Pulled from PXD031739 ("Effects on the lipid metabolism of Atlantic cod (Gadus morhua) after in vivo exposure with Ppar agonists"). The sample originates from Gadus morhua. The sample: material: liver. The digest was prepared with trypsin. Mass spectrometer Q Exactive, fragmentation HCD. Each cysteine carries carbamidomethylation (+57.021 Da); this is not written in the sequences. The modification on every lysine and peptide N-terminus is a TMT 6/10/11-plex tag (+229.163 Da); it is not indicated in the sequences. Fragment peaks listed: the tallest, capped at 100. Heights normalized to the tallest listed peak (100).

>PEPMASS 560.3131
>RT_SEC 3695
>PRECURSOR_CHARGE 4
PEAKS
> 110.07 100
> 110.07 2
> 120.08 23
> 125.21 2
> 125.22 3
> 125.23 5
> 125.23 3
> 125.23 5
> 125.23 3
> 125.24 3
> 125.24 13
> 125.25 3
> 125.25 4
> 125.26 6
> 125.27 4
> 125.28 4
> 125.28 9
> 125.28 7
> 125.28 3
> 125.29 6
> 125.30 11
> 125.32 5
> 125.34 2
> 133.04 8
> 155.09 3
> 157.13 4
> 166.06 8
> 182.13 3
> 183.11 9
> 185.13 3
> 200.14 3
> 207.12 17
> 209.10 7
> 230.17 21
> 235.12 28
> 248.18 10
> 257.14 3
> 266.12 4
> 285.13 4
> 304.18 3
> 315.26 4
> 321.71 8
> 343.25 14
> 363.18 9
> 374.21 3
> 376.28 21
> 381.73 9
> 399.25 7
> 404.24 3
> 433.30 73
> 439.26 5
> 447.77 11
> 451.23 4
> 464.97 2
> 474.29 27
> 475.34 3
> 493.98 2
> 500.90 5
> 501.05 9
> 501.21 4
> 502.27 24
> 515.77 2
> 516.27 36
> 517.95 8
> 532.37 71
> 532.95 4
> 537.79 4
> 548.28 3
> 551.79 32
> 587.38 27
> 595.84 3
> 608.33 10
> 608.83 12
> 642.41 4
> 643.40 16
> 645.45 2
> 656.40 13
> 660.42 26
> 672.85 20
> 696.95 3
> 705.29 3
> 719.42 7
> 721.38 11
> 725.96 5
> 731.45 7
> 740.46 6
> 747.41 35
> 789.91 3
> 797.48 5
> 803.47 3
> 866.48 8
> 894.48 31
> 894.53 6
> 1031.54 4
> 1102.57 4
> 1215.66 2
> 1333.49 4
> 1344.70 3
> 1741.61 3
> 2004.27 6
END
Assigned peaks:
m/z 376.28: y1 +K
m/z 433.30: y2 +G
m/z 532.37: y3 +V
m/z 660.42: y4 +Q
m/z 797.48: y5 +H
m/z 399.25: y5^2+
m/z 894.53: y6 +P
m/z 447.77: y6^2+
m/z 343.25: b1 +I
m/z 474.29: b2 +M
m/z 587.38: b3 +I
m/z 747.41: b4 +C
m/z 894.48: b5 +F
m/z 1031.54: b6 +H
m/z 516.27: b6^2+
m/z 1102.57: b7 +A
m/z 551.79: b7^2+
m/z 1215.66: b8 +L
m/z 608.33: b8^2+
m/z 1344.70: b9 +E
m/z 672.85: b9^2+
m/z 721.38: b10^2+ +P
m/z 789.91: b11^2+ +H
m/z 642.41: y4-H2O
m/z 643.40: y4-NH3
m/z 439.26: y6-NH3^2+
m/z 595.84: y9-NH3^2+
m/z 315.26: a1
m/z 719.42: a4
m/z 866.48: a5
m/z 157.13: int. AL-CO
m/z 185.13: int. AL
m/z 207.12: int. PH-CO
m/z 209.10: int. HA
m/z 235.12: int. PH
m/z 257.14: int. FH-CO
m/z 266.12: int. HQ
m/z 285.13: int. FH
m/z 363.18: int. PHQ
m/z 451.23: int. HALE
m/z 110.07: imm H
m/z 120.08: imm F
m/z 133.04: imm C(cam)
m/z 230.17: tag ion
m/z 608.83: b8^2+ 13C
Assignment: IMICFHALEPHQVGK
P(correct): 99%
Alternatives: nothing close
Modifications: only the fixed ones; Elemental formula: C96[13C]8H166N24[15N]2O24S2; Calculated monoisotopic mass: 2237.2219 Da; Precursor mass error: +0.6 ppm; Backbone bonds with an ion: 14 of 14; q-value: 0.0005; Organism: Gadus morhua; Precursor neutral mass: 2237.223 Da; Residues the ladder does not order: none